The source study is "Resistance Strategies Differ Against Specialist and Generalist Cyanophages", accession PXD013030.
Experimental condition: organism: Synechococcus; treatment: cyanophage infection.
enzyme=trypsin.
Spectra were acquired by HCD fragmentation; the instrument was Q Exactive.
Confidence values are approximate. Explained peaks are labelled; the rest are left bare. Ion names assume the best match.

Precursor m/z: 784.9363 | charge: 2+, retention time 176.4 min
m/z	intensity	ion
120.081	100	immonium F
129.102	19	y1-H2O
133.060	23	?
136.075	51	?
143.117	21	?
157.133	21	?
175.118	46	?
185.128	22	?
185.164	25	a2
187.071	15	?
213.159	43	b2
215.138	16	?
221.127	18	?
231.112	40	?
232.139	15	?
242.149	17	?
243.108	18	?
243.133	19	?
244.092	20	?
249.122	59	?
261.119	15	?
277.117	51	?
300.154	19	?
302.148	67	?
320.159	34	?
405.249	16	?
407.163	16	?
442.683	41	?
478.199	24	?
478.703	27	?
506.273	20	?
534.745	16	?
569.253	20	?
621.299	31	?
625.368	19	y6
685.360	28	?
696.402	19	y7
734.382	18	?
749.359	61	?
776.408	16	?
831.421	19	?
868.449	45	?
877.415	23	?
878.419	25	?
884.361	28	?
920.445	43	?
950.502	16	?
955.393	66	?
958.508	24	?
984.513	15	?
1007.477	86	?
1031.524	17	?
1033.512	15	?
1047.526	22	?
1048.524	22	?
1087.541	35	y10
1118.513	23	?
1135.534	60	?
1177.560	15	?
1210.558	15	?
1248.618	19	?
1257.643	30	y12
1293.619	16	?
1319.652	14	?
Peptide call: VLVGIEFDAPQGPVK
How sure: 90%
Mods: none; Chemical formula: C73H117N17O21; Monoisotopic mass: 1567.8610 Da; Explained intensity: 16%; Bonds covered: 5 of 14; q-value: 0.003; Stretches of unproven order: V1-L2, G4-I5, E6-D8, P10-K15